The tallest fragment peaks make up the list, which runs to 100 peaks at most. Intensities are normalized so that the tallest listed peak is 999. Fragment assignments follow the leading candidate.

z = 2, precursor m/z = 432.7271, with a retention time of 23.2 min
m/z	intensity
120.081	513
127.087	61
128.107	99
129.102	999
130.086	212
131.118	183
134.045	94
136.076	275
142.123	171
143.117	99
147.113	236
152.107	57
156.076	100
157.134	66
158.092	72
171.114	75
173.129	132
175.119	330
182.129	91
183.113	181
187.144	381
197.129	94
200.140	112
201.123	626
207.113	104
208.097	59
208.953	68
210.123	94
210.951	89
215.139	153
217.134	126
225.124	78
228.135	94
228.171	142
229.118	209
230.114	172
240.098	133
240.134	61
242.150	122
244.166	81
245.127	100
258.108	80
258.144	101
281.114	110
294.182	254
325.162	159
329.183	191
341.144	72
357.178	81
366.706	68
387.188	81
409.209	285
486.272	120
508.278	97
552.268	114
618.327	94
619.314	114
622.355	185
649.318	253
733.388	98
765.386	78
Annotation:
134.045 → y1
281.114 → y2
409.209 → y3
508.278 → y4
765.386 → y6
229.118 → b2
357.178 → b3
618.327 → y5-H2O
619.314 → y5-NH3
201.123 → a2
329.183 → a3
120.081 → immonium F
Best hit: VEQVKFD, probability 85% or something else, probability 15%
Mods: none
Monoisotopic mass: 863.4389 Da
Matched intensity: 25%
Bonds covered: 6 of 6
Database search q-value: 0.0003
Protein match: Villin-1 (Vil1, Q62468)
Protein positions: 370-376
Protein's organism: Mus musculus
Observed mass: 863.440 Da
Peptide ends: one end was not made by the enzyme

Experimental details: Species of origin: Mus musculus. The study examines how loss of complex I subunit NDUFS4, in a mouse model of Leigh syndrome, affects complex I structure, assembly and function. This dataset gives label-free relative quantification of proteins in kidney mitochondrial membranes from wild-type and ndufs4 knockout littermates, with repeated injections of one sample per genotype. The sample: material: kidney mitochondrial membranes; genotype: Ndufs4 knockout (-/-); health: Leigh syndrome model; time: age 4-5 weeks. Digestion of the proteins employed trypsin. The instrument was Q Exactive HF, and the fragmentation method was HCD.